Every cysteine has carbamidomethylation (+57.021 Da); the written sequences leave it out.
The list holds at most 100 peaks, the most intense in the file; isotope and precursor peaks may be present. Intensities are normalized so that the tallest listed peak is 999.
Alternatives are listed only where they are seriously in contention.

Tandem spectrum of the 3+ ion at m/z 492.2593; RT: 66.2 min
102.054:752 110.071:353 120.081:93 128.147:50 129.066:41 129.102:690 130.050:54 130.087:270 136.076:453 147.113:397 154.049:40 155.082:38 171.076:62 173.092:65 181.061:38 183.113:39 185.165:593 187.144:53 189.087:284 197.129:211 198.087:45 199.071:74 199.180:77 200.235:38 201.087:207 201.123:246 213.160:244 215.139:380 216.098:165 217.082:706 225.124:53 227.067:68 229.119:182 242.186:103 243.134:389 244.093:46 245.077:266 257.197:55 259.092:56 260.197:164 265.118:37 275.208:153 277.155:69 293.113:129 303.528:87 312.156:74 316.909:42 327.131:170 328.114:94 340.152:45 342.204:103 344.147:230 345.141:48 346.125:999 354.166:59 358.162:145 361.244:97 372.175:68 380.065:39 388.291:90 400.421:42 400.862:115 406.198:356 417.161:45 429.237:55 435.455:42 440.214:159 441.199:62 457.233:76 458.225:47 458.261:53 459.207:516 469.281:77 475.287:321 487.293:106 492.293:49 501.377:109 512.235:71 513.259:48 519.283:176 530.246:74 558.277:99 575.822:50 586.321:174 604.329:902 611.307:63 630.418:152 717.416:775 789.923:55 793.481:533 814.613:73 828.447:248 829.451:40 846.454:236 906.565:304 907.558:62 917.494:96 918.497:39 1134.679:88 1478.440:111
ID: SEELVAELENTLK
Confidence: almost certain, 99%
PTMs: none
Calculated monoisotopic mass: 1473.7563 Da
Precursor mass error: -0.1 ppm
Share of listed intensity explained: 49%
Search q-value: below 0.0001
Protein: Tropomyosin-1 (A0A5K4FBW8)
Protein's organism: Schistosoma mansoni
Measured neutral mass: 1473.756 Da
Stretches of unproven order: S1-E2
Peak assignments: 102.054 Imm-E, 129.102 y1-H2O, 130.087 y1-NH3, 147.113 y1, 189.087 a2, 199.071 b2-H2O, 217.082 b2, 242.186 y2-H2O, 260.197 y2, 327.131 internal ENT-H2O, 328.114 b3-H2O, 345.141 internal ENT, 346.125 b3, 354.166 internal EEL-H2O, 361.244 y3, 372.175 internal EEL, 441.199 b4-H2O, 458.225 internal LENT, 458.261 y4-NH3, 459.207 b4, 475.287 y4, 558.277 b5, 586.321 y5-H2O, 604.329 y5, 611.307 b6-H2O, 717.416 y6, 828.447 y7-H2O, 829.451 y7-H2O 13C, 846.454 y7, 917.494 y8, 918.497 y8 13C
Probable co-eluting peptide: IVEDILYEIIKK, charge 3, m/z 492.63; its peaks: 213.160 b2, 275.208 y2, 342.204 b3, 388.291 y3, 457.233 b4, 501.377 y4, 630.418 y5, 793.481 y6, 906.565 y7, 1134.679 y9

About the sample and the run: Source organism: Schistosoma mansoni. Sample conditions: material: esophageal fragment; time: adult, 45 days after mouse infection. Proteolytic enzyme: trypsin.